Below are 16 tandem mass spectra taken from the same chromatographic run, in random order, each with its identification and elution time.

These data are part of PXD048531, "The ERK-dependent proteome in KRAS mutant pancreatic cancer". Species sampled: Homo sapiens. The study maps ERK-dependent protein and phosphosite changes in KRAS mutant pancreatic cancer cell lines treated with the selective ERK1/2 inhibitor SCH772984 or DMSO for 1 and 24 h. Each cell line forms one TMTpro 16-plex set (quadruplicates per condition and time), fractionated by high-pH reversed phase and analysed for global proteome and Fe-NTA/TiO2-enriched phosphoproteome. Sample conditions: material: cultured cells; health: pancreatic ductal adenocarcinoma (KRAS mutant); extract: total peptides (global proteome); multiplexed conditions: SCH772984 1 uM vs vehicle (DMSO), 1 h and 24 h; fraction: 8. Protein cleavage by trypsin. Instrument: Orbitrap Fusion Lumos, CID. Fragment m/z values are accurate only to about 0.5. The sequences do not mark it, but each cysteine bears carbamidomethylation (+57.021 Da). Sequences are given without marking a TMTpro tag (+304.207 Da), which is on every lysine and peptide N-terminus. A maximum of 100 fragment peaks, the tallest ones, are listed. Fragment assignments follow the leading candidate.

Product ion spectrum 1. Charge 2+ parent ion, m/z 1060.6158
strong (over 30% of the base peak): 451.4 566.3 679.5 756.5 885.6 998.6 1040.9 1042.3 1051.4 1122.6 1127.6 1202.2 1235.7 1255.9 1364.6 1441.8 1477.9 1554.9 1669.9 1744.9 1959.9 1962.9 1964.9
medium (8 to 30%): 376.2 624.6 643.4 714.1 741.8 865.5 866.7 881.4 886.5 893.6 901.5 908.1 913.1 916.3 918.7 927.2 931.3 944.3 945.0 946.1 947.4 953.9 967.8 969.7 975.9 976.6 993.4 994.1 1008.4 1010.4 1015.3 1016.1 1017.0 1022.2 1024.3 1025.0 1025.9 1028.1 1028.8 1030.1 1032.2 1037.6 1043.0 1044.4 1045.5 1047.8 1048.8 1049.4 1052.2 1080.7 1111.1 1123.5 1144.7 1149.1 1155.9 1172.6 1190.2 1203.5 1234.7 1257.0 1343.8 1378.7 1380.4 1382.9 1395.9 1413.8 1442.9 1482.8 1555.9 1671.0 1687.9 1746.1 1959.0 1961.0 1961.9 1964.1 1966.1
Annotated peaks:
451.4 y1 +K
566.3 y2 +D
679.5 y3 +I
865.5 y4 +W
993.4 y5 +Q
1122.6 y6 +E
1235.7 y7 +L
1364.6 y8 +E
1477.9 y9 +L
1687.9 y11 +PI
1744.9 y12 +G
376.2 b1 +A
643.4 b4 +GPI
756.5 b5 +L
885.6 b6 +E
998.6 b7 +L
1127.6 b8 +E
1441.8 b10 +QW
1554.9 b11 +I
1669.9 b12 +D
976.6 y5-NH3
1413.8 a10
1051.4 p-H2O^2
866.7 y4+i
886.5 b6+i
1123.5 y6+i
1442.9 b10+i
1555.9 b11+i
1671.0 b12+i
1746.1 y12+i
Top candidate: AGPILELEQWIDK, probability 0.99
Recorded at 110.0 min

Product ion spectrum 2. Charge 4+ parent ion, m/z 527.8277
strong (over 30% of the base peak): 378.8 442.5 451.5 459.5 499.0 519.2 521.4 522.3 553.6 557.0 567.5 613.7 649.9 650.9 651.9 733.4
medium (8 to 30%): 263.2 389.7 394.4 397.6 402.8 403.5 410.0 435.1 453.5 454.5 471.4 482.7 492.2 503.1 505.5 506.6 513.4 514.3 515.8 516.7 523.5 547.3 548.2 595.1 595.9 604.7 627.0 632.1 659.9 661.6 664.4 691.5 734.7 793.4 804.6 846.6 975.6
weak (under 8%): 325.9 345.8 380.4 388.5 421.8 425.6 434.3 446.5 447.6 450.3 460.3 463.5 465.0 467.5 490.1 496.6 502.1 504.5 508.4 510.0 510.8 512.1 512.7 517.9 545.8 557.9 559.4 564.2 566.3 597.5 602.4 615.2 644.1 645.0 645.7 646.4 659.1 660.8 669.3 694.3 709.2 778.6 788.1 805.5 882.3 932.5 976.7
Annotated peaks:
451.5 y1 +K
442.5 y2^2 +K
499.0 y3^2 +L
567.5 y4^2 +H
632.1 y5^2 +E
459.5 y6^3 +L
521.4 y8^3 +AD
547.3 b2 +IE
733.4 b4 +AD
846.6 b5 +L
975.6 b6 +E
557.0 b7^2 +H
613.7 b8^2 +L
553.6 b9^3 +K
519.2 a2
976.7 b6+i
Top candidate: IEADLEHLKK, probability 0.99
Recorded at 69.1 min

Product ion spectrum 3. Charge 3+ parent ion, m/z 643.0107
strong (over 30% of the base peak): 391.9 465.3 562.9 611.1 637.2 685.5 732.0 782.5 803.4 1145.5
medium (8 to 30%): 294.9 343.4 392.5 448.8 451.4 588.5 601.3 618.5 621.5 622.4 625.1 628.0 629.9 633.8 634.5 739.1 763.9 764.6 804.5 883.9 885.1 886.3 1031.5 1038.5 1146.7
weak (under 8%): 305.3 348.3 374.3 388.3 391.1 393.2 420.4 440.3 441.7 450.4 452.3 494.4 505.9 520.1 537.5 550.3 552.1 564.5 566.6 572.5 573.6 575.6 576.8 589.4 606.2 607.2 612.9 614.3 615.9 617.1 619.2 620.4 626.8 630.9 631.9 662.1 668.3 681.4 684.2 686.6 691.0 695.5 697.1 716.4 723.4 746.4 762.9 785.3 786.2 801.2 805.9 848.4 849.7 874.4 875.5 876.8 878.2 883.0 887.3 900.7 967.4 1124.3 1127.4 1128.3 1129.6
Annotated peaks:
451.4 y1 +K
588.5 y2 +H
294.9 y2^2
685.5 y3 +P
782.5 y4 +P
391.9 y4^2
448.8 y5^2 +N
562.9 y7^2 +PM
732.0 y11^2
465.3 b1 +C
716.4 b4 +PPG
803.4 b5 +S
1031.5 b7 +PM
1145.5 b8 +N
739.1 b11^2 +PPH
343.4 y3^2 or y6^3
637.2 p-H2O^3
452.3 y1+i
589.4 y2+i
686.6 y3+i
804.5 b5+i
Top candidate: CPPGSPMNPPHK, probability 0.99
Recorded at 40.2 min

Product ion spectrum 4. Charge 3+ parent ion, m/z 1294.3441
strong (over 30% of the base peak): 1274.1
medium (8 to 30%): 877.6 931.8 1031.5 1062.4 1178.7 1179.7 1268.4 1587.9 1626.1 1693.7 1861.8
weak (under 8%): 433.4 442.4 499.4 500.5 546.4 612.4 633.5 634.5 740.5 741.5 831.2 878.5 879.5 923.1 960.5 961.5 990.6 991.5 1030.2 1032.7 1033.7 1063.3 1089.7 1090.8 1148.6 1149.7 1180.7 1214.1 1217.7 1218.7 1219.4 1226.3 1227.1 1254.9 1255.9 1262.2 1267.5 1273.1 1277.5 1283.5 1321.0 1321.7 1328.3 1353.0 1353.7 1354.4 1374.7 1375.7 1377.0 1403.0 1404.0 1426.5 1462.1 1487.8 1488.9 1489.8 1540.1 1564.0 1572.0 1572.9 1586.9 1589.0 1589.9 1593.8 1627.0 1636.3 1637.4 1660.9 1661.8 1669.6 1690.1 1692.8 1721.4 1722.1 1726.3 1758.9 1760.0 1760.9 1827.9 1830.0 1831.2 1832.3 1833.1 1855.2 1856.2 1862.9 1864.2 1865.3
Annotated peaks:
442.4 y4
499.4 y5 +G
612.4 y6 +L
740.5 y7 +Q
877.6 y8 +H
990.6 y9 +I
1089.7 y10 +V
1217.7 y11 +Q
1403.0 y13 +NA
1062.4 y20^2
433.4 b1 +Q
546.4 b2 +L
633.5 b3 +S
960.5 b6 +PTE
1031.5 b7 +A
1178.7 b8 +F
1374.7 b10 +PV
1487.8 b11 +L
1586.9 b12 +V
1758.9 b14 +GD
1626.1 b13-H2O
500.5 y5+i
634.5 b3+i
741.5 y7+i
878.5 y8+i
1032.7 b7+i
1090.8 y10+i
1218.7 y11+i
1404.0 y13+i
Top candidate: QLSPTEAFPVLVGDM[+15.9949]DNSGSLNAQVIHQLGPGLR, probability 0.99
Recorded at 106.0 min

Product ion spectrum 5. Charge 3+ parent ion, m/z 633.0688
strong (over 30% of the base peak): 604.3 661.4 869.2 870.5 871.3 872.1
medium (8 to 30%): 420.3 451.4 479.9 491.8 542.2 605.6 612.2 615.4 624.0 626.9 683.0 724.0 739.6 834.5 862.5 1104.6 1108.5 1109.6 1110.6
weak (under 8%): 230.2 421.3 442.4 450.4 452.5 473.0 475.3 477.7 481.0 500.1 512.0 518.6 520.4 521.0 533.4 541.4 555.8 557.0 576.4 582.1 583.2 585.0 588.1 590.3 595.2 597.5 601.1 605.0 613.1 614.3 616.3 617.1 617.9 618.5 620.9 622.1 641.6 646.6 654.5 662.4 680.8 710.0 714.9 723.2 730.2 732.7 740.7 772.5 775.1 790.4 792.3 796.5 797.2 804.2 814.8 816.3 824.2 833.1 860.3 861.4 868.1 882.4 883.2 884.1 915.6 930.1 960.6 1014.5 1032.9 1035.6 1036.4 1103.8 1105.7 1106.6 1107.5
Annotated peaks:
451.4 y1 +K
491.8 y3^2 +VK
683.0 y7^2
739.6 y8^2 +I
420.3 b1 +D
533.4 b2 +I
590.3 b3 +G
915.6 b6 +PEV
1014.5 b7 +V
724.0 b8^2 +K
421.3 b1+i
452.5 y1+i
Top candidate: DIGPEVVKK, probability 0.99
Recorded at 56.7 min

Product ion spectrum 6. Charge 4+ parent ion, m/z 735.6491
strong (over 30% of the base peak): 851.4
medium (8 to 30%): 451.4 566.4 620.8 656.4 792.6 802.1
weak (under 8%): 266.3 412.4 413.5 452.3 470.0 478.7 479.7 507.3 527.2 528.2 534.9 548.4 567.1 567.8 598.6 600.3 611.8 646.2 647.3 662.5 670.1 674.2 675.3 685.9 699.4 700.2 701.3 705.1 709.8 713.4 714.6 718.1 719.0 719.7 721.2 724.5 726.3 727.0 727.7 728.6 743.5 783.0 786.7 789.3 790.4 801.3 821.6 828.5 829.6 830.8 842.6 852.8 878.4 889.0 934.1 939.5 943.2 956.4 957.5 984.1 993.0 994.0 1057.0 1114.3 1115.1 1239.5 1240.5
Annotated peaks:
451.4 y1 +K
566.4 y2 +D
713.4 y3 +F
828.5 y4 +D
956.4 y5 +Q
478.7 y5^2
620.8 y8^2 +PSV
656.4 b3 +HTL
851.4 b13^2
1114.3 b18^2
792.6 b12-H2O^2
452.3 y1+i
714.6 y3+i
829.6 y4+i
Top candidate: HTLQLQGLDSGFVPSVQDFDK, probability 0.99
Recorded at 103.4 min

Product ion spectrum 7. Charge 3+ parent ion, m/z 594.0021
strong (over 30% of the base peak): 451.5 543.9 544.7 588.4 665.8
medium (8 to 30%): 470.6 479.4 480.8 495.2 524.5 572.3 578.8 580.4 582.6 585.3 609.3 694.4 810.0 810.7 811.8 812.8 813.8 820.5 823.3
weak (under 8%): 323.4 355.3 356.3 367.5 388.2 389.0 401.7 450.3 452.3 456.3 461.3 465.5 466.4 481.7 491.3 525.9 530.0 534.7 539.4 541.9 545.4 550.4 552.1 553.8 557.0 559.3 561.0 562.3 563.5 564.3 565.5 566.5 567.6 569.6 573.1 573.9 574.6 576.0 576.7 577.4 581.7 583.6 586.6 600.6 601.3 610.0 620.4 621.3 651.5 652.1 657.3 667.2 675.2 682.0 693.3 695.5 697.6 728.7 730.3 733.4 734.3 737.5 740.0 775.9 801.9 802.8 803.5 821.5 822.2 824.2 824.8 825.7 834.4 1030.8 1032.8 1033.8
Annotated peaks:
451.5 y1 +K
580.4 y2 +E
694.4 y3 +N
823.3 y4 +E
480.8 y5^2 +H
524.5 y6^2 +S
620.4 b3 +LMA
820.5 b5 +LS
479.4 b6^2 +H
543.9 b7^2 +E
665.8 b9^2 +NE
470.6 b6-H2O^2
588.4 p-H2O^3
452.3 y1+i
695.5 y3+i
821.5 b5+i
824.2 y4+i
Top candidate: LMALSHENEK, probability 0.99
Recorded at 51.4 min

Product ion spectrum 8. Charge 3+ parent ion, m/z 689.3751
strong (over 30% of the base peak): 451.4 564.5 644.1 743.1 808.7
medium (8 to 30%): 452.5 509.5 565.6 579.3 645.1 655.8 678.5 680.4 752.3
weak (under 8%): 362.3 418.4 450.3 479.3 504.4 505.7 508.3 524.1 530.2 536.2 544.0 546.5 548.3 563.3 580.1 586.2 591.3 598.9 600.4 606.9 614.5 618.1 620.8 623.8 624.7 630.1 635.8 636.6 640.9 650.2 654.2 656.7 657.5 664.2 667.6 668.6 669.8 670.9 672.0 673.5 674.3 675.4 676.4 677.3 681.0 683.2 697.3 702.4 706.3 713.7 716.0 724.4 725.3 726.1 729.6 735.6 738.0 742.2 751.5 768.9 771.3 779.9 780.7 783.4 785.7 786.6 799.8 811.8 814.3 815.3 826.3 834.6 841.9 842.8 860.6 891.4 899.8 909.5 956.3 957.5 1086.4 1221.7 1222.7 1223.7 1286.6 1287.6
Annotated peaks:
451.4 y1 +K
564.5 y2 +L
909.5 y5 +ESE
418.4 b1 +L
579.3 b7^2
644.1 b8^2 +E
752.3 b10^2 +SE
808.7 b11^2 +L
743.1 b10-H2O^2 or y10^2
452.5 y1+i
565.6 y2+i
Top candidate: LYMNPYAESELK, probability 0.99
Recorded at 90.9 min

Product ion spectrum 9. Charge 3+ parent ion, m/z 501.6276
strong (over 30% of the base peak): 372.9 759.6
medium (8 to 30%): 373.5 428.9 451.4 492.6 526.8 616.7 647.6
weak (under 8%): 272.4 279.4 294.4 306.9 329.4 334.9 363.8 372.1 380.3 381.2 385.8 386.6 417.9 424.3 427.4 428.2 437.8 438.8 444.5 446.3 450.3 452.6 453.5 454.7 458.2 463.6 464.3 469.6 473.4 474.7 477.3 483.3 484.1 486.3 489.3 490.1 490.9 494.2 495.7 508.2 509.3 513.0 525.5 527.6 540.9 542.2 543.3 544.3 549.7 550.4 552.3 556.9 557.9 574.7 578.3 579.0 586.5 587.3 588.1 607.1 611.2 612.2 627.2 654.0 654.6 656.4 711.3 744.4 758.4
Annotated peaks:
451.4 y1 +K
550.4 y2 +V
647.6 y3 +P
372.9 y4^2 +P
759.6 b3 +FCF
428.9 b4^2 +P
526.8 y6^2 or b6^2
452.6 y1+i
Top candidate: FCFPPVK, probability 0.99
Recorded at 90.0 min

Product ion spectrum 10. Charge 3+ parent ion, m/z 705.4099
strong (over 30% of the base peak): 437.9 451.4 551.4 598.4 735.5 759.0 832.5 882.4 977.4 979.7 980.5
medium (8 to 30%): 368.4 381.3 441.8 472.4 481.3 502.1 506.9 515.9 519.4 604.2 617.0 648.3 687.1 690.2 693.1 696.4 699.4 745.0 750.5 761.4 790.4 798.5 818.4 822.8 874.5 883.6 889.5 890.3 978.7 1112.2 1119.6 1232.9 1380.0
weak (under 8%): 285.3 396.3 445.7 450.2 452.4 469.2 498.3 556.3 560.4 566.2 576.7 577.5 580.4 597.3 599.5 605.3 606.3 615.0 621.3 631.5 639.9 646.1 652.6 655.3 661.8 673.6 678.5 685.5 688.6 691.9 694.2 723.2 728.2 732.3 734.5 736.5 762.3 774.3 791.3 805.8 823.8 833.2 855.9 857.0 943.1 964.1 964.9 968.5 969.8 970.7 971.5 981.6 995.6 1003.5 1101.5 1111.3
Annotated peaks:
451.4 y1 +K
598.4 y2 +F
735.5 y3 +H
368.4 y3^2
882.4 y4 +F
441.8 y4^2
995.6 y5 +I
577.5 y7^2 +SA
798.5 y11^2
519.4 b2 +VD
648.3 b3 +E
761.4 b4 +L
381.3 b4^2
874.5 b5 +I
437.9 b5^2
481.3 b6^2 +S
1119.6 b8 +SA
560.4 b8^2
1232.9 b9 +I
617.0 b9^2
1380.0 b10 +F
759.0 b11^2 +H
832.5 b12^2 +F
580.4 y2-H2O
472.4 b6-H2O^2
515.9 b7-H2O^2
551.4 b8-H2O^2
452.4 y1+i
599.5 y2+i
736.5 y3+i
762.3 b4+i
883.6 y4+i
Top candidate: VDELISSAIFHFK, probability 0.99
Recorded at 108.4 min

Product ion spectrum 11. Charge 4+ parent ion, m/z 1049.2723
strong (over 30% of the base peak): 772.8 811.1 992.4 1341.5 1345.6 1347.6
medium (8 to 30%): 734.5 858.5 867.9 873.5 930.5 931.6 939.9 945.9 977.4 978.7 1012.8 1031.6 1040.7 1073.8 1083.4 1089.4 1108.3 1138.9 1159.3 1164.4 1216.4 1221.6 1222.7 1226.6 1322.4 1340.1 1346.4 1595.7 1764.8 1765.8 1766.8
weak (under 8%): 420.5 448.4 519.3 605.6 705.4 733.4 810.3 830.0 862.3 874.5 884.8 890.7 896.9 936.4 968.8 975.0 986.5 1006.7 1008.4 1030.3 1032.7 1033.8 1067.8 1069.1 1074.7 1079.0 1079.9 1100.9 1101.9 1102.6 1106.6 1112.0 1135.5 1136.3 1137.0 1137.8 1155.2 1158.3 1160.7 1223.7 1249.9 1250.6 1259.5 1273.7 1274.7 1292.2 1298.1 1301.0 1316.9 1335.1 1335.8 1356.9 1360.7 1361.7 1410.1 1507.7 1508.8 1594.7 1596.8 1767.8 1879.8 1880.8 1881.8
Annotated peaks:
448.4 y4
519.3 y5 +A
705.4 y6 +W
873.5 y8 +PA
930.5 y9 +G
1031.6 y10 +T
1273.7 y12 +NQ
1360.7 y13 +S
1507.7 y14 +F
1594.7 y15 +S
1764.8 y17 +GI
733.4 b4
977.4 b6 +ED
1106.6 b7 +E
1221.6 b8 +D
772.8 b12^3
811.1 b13^3 +D
945.9 b17^3
1012.8 b19^3 +SN
1108.3 b22^3 +QTG
874.5 y8+i
931.6 y9+i
1032.7 y10+i
1222.7 b8+i
1361.7 y13+i
1765.8 y17+i
Top candidate: DEALEDEDNKKDDGISFSNQTGPAWAGSER, probability 0.99
Recorded at 76.3 min

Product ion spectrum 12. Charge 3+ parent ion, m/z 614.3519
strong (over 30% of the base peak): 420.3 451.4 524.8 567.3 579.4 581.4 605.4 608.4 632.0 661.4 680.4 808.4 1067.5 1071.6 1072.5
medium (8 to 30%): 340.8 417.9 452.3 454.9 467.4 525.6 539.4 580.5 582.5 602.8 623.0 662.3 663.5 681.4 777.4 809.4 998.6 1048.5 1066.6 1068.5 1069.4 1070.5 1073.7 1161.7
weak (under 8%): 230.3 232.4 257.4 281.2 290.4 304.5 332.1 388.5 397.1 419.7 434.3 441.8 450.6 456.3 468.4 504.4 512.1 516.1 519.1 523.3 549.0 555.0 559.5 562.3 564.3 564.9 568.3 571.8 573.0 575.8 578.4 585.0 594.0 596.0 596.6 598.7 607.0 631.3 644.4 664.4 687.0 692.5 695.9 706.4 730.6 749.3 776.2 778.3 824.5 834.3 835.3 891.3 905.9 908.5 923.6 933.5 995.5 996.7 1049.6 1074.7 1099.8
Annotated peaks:
451.4 y1 +K
579.4 y2 +Q
680.4 y3 +T
340.8 y3^2
908.5 y5 +DI
454.9 y5^2
504.4 y6^2 +V
578.4 b2 +LC
706.4 b3 +Q
417.9 b4^2 +Q
933.5 b5 +V
467.4 b5^2
1048.5 b6 +D
524.8 b6^2
1161.7 b7 +I
581.4 b7^2
632.0 b8^2 +T
695.9 b9^2 +Q
434.3 y1-NH3
623.0 b8-H2O^2
608.4 p-H2O^3
452.3 y1+i
580.5 y2+i
681.4 y3+i
1049.6 b6+i
Top candidate: LCQQVDITQK, probability 0.99
Recorded at 61.0 min

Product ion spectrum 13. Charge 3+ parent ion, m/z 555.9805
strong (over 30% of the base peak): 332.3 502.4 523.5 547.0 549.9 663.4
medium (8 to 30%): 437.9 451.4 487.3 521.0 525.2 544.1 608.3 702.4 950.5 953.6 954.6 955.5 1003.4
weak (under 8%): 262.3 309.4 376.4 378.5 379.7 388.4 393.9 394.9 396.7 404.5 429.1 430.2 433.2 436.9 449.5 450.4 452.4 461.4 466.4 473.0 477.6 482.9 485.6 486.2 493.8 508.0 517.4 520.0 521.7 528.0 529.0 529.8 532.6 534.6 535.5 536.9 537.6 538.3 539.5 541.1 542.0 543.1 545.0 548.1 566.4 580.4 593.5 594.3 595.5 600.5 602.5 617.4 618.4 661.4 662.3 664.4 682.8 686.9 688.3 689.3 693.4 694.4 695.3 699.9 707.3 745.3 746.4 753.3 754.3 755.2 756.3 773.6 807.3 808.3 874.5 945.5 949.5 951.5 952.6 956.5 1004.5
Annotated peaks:
451.4 y1 +K
566.4 y2 +D
663.4 y3 +P
332.3 y3^2
525.2 y6^2 +QEE
376.4 b1 +A
617.4 b4 +VAA
874.5 b6 +QE
437.9 b6^2
1003.4 b7 +E
502.4 b7^2
608.3 b9^2 +PD
549.9 p-H2O^3
452.4 y1+i
664.4 y3+i
1004.5 b7+i
Top candidate: AVAAQEEPDK, probability 0.99
Recorded at 36.4 min

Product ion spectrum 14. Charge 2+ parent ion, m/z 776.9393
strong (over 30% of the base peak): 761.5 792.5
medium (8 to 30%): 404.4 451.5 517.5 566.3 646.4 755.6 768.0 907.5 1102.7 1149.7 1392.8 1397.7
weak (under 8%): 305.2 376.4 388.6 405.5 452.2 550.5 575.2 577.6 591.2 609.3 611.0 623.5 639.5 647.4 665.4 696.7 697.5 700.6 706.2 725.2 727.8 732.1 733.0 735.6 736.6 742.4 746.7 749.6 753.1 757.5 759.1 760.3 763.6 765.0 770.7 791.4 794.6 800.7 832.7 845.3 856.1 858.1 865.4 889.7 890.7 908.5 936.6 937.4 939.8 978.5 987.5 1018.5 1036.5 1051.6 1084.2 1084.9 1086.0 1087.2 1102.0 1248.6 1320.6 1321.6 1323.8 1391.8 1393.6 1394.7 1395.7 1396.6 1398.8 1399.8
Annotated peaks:
451.5 y1 +K
566.3 y2 +D
792.5 y4 +PE
907.5 y5 +D
1036.5 y6 +E
1149.7 y7 +I
404.4 b1 +V
517.5 b2 +I
646.4 b3 +E
761.5 b4 +D
987.5 b6 +PE
1102.7 b7 +D
376.4 a1
768.0 p-H2O^2
405.5 b1+i
647.4 b3+i
908.5 y5+i
Top candidate: VIEDPEDK, probability 0.99
Recorded at 51.9 min

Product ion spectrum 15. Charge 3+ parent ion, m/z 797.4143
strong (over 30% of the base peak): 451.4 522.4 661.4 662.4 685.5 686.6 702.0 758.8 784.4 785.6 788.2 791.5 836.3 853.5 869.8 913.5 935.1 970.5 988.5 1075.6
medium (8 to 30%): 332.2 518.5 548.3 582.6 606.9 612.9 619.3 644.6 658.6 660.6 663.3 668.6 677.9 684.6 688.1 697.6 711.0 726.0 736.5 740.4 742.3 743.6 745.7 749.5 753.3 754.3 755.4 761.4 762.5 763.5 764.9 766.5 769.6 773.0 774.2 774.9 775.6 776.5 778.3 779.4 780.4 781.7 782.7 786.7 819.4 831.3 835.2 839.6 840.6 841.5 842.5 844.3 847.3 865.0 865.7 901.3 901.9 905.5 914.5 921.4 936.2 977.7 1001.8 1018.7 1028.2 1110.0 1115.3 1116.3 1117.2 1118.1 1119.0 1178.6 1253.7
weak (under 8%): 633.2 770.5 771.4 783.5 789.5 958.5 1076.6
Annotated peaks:
451.4 y1 +K
522.4 y2 +A
685.5 y3 +Y
988.5 y6 +STD
1075.6 y7 +S
606.9 y8^2 +H
865.7 y12^2
548.3 b2 +NE
661.4 b3 +I
905.5 b5 +PF
1018.7 b6 +L
1178.6 b7 +C
658.6 b8^2 +H
702.0 b9^2 +S
745.7 b10^2 +S
853.5 b12^2 +TD
935.1 b13^2 +Y
970.5 b14^2 +A
783.5 y4-NH3
791.5 p-H2O^3
662.4 b3+i
686.6 y3+i
1076.6 y7+i
Top candidate: NEIPFLCHSSTDYAK, probability 0.99
Recorded at 73.5 min

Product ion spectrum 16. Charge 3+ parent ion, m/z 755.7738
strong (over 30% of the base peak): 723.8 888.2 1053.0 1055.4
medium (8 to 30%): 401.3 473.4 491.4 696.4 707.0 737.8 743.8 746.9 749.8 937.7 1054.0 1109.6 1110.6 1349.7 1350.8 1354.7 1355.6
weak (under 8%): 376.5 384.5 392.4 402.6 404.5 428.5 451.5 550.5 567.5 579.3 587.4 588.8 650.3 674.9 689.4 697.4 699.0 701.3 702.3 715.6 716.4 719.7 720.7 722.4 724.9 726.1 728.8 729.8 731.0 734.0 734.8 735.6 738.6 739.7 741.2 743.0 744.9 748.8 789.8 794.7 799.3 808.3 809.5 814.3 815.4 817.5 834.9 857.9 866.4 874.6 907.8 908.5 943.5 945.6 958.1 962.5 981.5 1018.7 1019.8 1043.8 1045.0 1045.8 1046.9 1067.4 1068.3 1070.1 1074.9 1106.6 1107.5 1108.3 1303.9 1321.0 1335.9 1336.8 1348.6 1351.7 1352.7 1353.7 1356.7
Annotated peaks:
817.5 y4
874.6 y5 +G
945.6 y6 +A
888.2 y15^2
937.7 y16^2 +V
491.4 b2 +SV
689.4 b4 +PT
962.5 b7 +TTA
696.4 b12^2
473.4 y6^2 or b2-H2O
749.8 p-H2O^3
Top candidate: SVPTTTAGATEAGPLRK, probability 0.99
Recorded at 48.3 min